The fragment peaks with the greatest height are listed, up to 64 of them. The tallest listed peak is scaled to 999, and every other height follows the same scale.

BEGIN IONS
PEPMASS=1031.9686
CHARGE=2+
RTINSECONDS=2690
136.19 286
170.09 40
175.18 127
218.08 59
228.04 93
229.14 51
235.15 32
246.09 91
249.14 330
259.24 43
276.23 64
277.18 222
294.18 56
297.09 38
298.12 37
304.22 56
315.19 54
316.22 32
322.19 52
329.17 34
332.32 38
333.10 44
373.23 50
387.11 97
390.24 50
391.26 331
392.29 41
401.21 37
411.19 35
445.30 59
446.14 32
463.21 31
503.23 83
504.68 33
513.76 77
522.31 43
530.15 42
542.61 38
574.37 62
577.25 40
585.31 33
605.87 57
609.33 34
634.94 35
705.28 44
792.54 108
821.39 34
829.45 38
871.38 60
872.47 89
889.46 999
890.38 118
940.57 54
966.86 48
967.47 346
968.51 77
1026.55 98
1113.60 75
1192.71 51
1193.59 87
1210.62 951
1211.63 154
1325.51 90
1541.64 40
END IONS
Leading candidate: YLNMSEDPSHPSMALNTR (very strong)
Formula: C86H135N25O30S2; Monoisotopic mass: 2061.9248 Da; Precursor error: -1.0 ppm; Intensity explained: 65%; Cleavages seen: 16 of 17; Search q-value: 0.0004; Source protein: Chromodomain-helicase-DNA-binding protein 4 (CHD4, Q14839); Position in protein: 1804-1821; Organism: Homo sapiens; Stretches of unproven order: Y1-L2
Peak annotations: y1+ at 175.18; a2+ at 249.14; y2+ at 276.23; b2+ at 277.18; y3+ at 390.24; b3+ at 391.26; b3+ M+1 at 392.29; y4+ at 503.23; y9++ at 513.76; b4+ at 522.31; y5+ at 574.37; y11++ at 605.87; b5+ at 609.33; y6+ at 705.28; y7+ at 792.54; y8-NH3+ at 872.47; y8+ at 889.46; y8+ M+1 at 890.38; y9+ at 1026.55; y10+ at 1113.60; y11-H2O+ at 1192.71; y11-NH3+ at 1193.59; y11+ at 1210.62; y11+ M+1 at 1211.63; y12+ at 1325.51; y14+ at 1541.64

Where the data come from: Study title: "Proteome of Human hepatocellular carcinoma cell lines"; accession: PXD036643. organism=Homo sapiens. Recorded for this sample: run type: fraction series; strain: HCCLM3; material: cultured cells; health: hepatocellular carcinoma; medium: DMEM with 10% fetal bovine serum; extract: whole-cell lysate tryptic peptides, high-pH reversed-phase fractionated; fraction: 4. Proteins were digested with trypsin. Fragmentation was carried out by HCD, with Q Exactive HF as the instrument. Low-resolution MS/MS; allow 0.5 m/z on fragment masses.